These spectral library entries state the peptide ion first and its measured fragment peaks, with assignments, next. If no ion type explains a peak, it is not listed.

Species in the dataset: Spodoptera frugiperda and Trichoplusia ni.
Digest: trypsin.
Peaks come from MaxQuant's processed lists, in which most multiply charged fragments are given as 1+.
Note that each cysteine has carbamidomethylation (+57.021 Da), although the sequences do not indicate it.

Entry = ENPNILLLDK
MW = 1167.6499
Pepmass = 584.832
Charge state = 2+
Product m/z | Intensity | Annotation
:--- | :--- | :---
129.102 | 326 | y(1)-H2O
130.086 | 246 | y(1)-NH3
147.113 | 478 | y(1)
226.082 | 799 | b(2)-H2O
244.093 | 270 | b(2)
262.140 | 832 | y(2)
325.187 | 818 | int. PNI
375.224 | 680 | y(3)
438.272 | 461 | int. PNIL
488.308 | 688 | y(4)
551.354 | 300 | int. PNILL
714.476 | 430 | y(6)
828.518 | 490 | y(7)
925.571 | 999 | y(8)
//
Chance of being right: 0.99

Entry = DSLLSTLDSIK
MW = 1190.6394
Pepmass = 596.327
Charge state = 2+
Product m/z | Intensity | Annotation
:--- | :--- | :---
129.102 | 417 | y(1)-H2O
130.086 | 374 | y(1)-NH3
147.113 | 418 | y(1)
173.129 | 149 | int. SL-CO
175.072 | 252 | a(2)
185.056 | 111 | b(2)-H2O
197.129 | 90 | int. TL-H2O
199.181 | 473 | int. LL-CO
201.124 | 162 | int. SL
203.066 | 315 | b(2)
215.139 | 95 | int. TL
227.175 | 291 | int. LL
260.197 | 114 | y(2)
298.140 | 933 | b(3)-H2O
316.150 | 340 | b(3)
347.229 | 233 | y(3)
417.198 | 94 | int. STLD
462.260 | 126 | y(4)
575.338 | 93 | y(5)
676.387 | 206 | y(6)
763.419 | 999 | y(7)
876.505 | 466 | y(8)
//
Chance of being right: 0.99

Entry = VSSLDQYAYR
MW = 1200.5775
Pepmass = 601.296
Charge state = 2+
Product m/z | Intensity | Annotation
:--- | :--- | :---
136.076 | 66 | imm Y
147.076 | 52 | int. SS-CO
158.092 | 42 | y(1)-NH3
159.113 | 445 | a(2)
169.097 | 209 | b(2)-H2O
173.128 | 408 | int. SL-CO
175.071 | 68 | int. SS
175.119 | 317 | y(1)
187.108 | 270 | b(2)
201.123 | 147 | int. SL
229.118 | 43 | int. LD
244.093 | 112 | int. DQ
256.129 | 382 | b(3)-H2O
298.140 | 87 | int. SLD-H2O
316.150 | 70 | int. SLD
321.155 | 99 | y(2)-NH3
338.182 | 149 | y(2)
392.194 | 46 | y(3)-NH3
403.182 | 39 | int. SSLD
407.155 | 56 | int. DQY
409.219 | 254 | y(3)
478.192 | 45 | int. DQYA
555.255 | 42 | y(4)-NH3
572.283 | 396 | y(4)
683.315 | 195 | y(5)-NH3
700.341 | 845 | y(5)
798.344 | 77 | y(6)-NH3
815.367 | 999 | y(6)
928.451 | 304 | y(7)
997.471 | 48 | y(8)-H2O
1015.483 | 702 | y(8)
1084.500 | 83 | y(9)-H2O
1102.515 | 632 | y(9)
//
Chance of being right: 0.99

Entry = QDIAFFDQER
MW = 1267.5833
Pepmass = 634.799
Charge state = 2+
Product m/z | Intensity | Annotation
:--- | :--- | :---
120.081 | 563 | imm F
158.092 | 105 | y(1)-NH3
175.119 | 567 | y(1)
201.123 | 380 | int. DI-CO
216.098 | 150 | a(2)
226.082 | 677 | b(2)-H2O
227.066 | 239 | b(2)-NH3
229.118 | 322 | int. DI
244.093 | 679 | b(2)
339.166 | 198 | b(3)-H2O
340.150 | 474 | b(3)-NH3
357.176 | 227 | b(3)
410.207 | 111 | b(4)-H2O
411.186 | 184 | b(4)-NH3
415.193 | 86 | y(3)-NH3
432.220 | 649 | y(3)
547.246 | 298 | y(4)
694.315 | 775 | y(5)
841.383 | 922 | y(6)
912.420 | 999 | y(7)
1025.504 | 449 | y(8)
1140.533 | 115 | y(9)
//
Chance of being right: 0.99

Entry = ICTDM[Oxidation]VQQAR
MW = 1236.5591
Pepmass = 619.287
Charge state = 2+
Product m/z | Intensity | Annotation
:--- | :--- | :---
133.043 | 175 | imm C(cam)
175.119 | 232 | y(1)
246.127 | 153 | a(2)
246.156 | 162 | y(2)
274.122 | 297 | b(2)
357.189 | 45 | y(3)-NH3
364.117 | 40 | int. TDM[Oxidation]
374.214 | 220 | y(3)
377.112 | 80 | int. CTD
485.249 | 77 | y(4)-NH3
502.273 | 375 | y(4)
524.148 | 45 | int. CTDM[Oxidation]
601.342 | 276 | y(5)
684.378 | 382 | y(6)-CH4SO
748.376 | 148 | y(6)
799.405 | 377 | y(7)-CH4SO
863.403 | 211 | y(7)
900.453 | 999 | y(8)-CH4SO
946.437 | 52 | y(8)-H2O
964.450 | 352 | y(8)
1060.483 | 305 | y(9)-CH4SO
1106.467 | 72 | y(9)-H2O
1124.482 | 126 | y(9)
//
Chance of being right: 0.99